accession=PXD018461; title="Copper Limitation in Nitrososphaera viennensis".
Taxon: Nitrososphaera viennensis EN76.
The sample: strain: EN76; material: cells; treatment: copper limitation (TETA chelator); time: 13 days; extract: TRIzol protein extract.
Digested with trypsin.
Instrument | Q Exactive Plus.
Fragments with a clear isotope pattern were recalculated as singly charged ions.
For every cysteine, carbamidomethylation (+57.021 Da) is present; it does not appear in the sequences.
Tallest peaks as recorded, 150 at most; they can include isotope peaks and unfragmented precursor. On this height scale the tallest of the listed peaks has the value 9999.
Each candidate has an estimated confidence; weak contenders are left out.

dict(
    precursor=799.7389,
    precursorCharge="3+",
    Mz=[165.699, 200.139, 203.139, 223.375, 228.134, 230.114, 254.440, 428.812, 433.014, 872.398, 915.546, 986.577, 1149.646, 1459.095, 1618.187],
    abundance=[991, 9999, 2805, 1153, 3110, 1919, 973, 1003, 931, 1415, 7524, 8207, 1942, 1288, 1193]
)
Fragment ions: 203.139 = y2, 915.546 = y9, 986.577 = y10, 1149.646 = y11, 228.134 = b2, 872.398 = b8, 200.139 = a2, 230.114 = internal TQ
Matches:
* NIADMAQQFTQYAGVRPFGVAL (90%)
Modified residues: none
Elemental formula: C108H165N29O31S
Cleavages seen: 6 of 21
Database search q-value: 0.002
From protein: Proteasome subunit alpha (psmA1, A0A060HMB0)
Taxon: Nitrososphaera viennensis
Cleavage: one end was not made by the enzyme